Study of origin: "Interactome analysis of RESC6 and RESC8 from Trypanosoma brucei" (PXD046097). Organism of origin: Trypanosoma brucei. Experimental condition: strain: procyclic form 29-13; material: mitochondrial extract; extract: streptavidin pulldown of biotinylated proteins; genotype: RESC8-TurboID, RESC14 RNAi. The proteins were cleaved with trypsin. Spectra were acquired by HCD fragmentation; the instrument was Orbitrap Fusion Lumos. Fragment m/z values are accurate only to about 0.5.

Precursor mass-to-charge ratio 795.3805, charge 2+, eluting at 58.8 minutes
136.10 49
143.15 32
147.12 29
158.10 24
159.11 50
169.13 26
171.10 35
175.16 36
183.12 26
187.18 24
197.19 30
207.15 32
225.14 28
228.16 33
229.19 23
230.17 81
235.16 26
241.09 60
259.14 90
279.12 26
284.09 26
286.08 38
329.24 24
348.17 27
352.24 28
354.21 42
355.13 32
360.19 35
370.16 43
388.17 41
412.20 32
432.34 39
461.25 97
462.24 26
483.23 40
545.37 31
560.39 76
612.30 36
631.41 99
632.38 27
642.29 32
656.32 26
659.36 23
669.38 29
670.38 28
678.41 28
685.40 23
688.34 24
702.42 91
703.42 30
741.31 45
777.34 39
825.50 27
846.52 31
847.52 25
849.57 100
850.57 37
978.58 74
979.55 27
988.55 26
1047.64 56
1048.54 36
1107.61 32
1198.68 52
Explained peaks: {"175.16": "y1 +R", "360.19": "y3 +NA", "461.25": "y4 +T", "560.39": "y5 +V", "631.41": "y6 +A", "702.42": "y7 +A", "849.57": "y8 +F", "978.58": "y9 +E", "1107.61": "y10 +E", "225.14": "b2 +[Gln->pyro-Glu]-QL", "354.21": "b3 +E", "483.23": "b4 +E", "612.30": "b5 +E", "741.31": "b6 +E", "158.10": "y1-NH3", "228.16": "y2-H2O", "685.40": "y7-NH3", "207.15": "b2-H2O", "197.19": "a2", "462.24": "y4 iso1", "632.38": "y6 iso1", "703.42": "y7 iso1", "850.57": "y8 iso1", "979.55": "y9 iso1"}
Rank 1: [Gln->pyro-Glu]-QLEEEEFAAVTNAR
Match probability: 0.99
Modifications: cyclisation to pyroglutamate on the N-terminus
Formula: C68H104N18O26
Theoretical neutral mass: 1588.7369 Da
Explained intensity: 44%
Bonds covered: 11 of 13
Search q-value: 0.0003
Protein: DUF2779 domain-containing protein (Tb11.02.4660, Q384Y7)
Order not shown by the fragments: Q1-L2, N12-A13